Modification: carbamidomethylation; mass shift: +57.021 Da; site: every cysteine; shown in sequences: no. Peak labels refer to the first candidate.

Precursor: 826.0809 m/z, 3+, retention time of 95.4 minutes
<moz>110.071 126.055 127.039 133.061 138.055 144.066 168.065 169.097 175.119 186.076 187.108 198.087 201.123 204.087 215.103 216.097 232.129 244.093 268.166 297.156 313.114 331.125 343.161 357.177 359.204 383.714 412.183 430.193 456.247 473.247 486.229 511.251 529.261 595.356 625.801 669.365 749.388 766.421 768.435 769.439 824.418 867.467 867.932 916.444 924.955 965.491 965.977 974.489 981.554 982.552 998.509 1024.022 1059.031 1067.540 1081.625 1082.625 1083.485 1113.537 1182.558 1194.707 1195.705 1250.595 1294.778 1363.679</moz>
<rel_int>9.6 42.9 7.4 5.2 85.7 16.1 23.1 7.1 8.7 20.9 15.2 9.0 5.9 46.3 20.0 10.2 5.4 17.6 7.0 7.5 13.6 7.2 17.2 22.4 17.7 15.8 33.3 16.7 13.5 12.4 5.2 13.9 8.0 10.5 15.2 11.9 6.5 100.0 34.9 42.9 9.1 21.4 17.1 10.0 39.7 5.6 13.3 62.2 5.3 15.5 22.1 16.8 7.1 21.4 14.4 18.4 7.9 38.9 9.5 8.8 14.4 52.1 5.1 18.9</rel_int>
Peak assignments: 110.071 [imm H], 175.119 [y1], 187.108 [a2], 198.087 [int. QS-H2O], 215.103 [b2], 216.097 [int. QS], 244.093 [int. DQ], 313.114 [int. DQS-H2O], 331.125 [int. DQS], 343.161 [b3], 359.204 [y3], 383.714 [y7^2+], 412.183 [b4-H2O], 430.193 [b4], 473.247 [y4], 511.251 [b5-H2O], 529.261 [b5], 625.801 [y11^2+], 669.365 [y6], 749.388 [y7-NH3], 766.421 [y7], 824.418 [y15^2+], 867.467 [y8], 867.932 [y16^2+], 916.444 [y17-NH3^2+], 924.955 [y17^2+], 965.491 [y18-H2O^2+], 965.977 [y18-NH3^2+], 974.489 [y18^2+], 998.509 [y9], 1024.022 [y19^2+], 1059.031 [y20-NH3^2+], 1067.540 [y20^2+], 1250.595 [y11]
Proposed peptide: VDQSVVNSGNLLHDMTPPVNPSR (confidence 0.99)
Mods: none; Mass error: +1.3 ppm; Share of listed intensity explained: 54%; Protein: Calnexin (CANX, A7Z066); Organism: Bos taurus; Measured neutral mass: 2475.221 Da; Termini: one end was not made by the enzyme; Residues the ladder does not order: V1-D2, G9-L12, H13-D14, P18-V19, P21-S22

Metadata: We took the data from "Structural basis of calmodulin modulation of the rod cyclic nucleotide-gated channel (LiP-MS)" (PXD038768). The sample analysed here came from Bos taurus. Sample conditions: material: rod outer segment membranes. Protein digestion was performed with trypsin. For these measurements the instrument was Orbitrap Exploris 480 and fragmentation was done by HCD.